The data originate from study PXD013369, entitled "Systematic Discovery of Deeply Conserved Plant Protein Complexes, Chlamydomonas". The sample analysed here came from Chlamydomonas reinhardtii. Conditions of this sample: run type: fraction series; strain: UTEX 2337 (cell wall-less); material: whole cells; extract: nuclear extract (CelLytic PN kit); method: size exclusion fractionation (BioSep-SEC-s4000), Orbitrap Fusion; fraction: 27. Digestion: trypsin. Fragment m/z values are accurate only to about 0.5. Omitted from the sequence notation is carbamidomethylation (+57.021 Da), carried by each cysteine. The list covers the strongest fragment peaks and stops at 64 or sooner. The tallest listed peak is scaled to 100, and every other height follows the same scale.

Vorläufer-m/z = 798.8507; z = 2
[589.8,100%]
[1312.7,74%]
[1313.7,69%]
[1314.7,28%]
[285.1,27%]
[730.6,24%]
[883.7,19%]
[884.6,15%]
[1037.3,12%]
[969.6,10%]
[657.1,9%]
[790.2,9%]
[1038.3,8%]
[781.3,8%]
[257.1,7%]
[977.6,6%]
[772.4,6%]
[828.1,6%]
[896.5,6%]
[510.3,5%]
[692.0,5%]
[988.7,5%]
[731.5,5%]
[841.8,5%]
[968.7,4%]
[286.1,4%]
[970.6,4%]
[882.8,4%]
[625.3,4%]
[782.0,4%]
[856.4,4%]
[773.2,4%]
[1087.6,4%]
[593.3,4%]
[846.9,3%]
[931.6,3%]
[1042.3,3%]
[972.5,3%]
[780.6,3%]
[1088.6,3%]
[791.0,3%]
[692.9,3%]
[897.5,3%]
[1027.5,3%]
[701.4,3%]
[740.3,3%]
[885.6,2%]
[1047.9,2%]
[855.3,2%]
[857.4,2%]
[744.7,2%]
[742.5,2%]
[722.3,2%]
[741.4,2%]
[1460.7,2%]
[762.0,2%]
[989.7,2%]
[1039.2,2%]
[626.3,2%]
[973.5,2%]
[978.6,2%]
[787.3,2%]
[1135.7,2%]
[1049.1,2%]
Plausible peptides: {"HFPSTMGVDDFMGR": "99%"}
Modified residues: none
Formula: C69H101N19O21S2
Calculated mass: 1595.6861 Da
Precursor mass error: +0.5 ppm
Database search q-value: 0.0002
Identified fragments:
[589.8,100%] [none]
[1312.7,74%] [y12]
[1313.7,69%] [y12+i]
[1314.7,28%] [none]
[285.1,27%] [b2]
[730.6,24%] [y13^2]
[883.7,19%] [none]
[884.6,15%] [none]
[1037.3,12%] [none]
[969.6,10%] [none]
[657.1,9%] [y12^2]
[790.2,9%] [precursor-18^2]
[1038.3,8%] [none]
[781.3,8%] [none]
[257.1,7%] [a2]
[977.6,6%] [none]
[772.4,6%] [none]
[828.1,6%] [none]
[896.5,6%] [y8]
[510.3,5%] [y4]
[692.0,5%] [none]
[988.7,5%] [none]
[731.5,5%] [none]
[841.8,5%] [none]
[968.7,4%] [none]
[286.1,4%] [none]
[970.6,4%] [none]
[882.8,4%] [none]
[625.3,4%] [y5]
[782.0,4%] [none]
[856.4,4%] [none]
[773.2,4%] [none]
[1087.6,4%] [b10]
[593.3,4%] [none]
[846.9,3%] [none]
[931.6,3%] [none]
[1042.3,3%] [none]
[972.5,3%] [b9]
[780.6,3%] [none]
[1088.6,3%] [b10+i]
[791.0,3%] [none]
[692.9,3%] [none]
[897.5,3%] [y8+i]
[1027.5,3%] [y9]
[701.4,3%] [b6]
[740.3,3%] [none]
[885.6,2%] [none]
[1047.9,2%] [none]
[855.3,2%] [none]
[857.4,2%] [none]
[744.7,2%] [none]
[742.5,2%] [none]
[722.3,2%] [y6-18]
[741.4,2%] [none]
[1460.7,2%] [none]
[762.0,2%] [none]
[989.7,2%] [none]
[1039.2,2%] [none]
[626.3,2%] [y5+i]
[973.5,2%] [b9+i]
[978.6,2%] [none]
[787.3,2%] [none]
[1135.7,2%] [none]
[1049.1,2%] [none]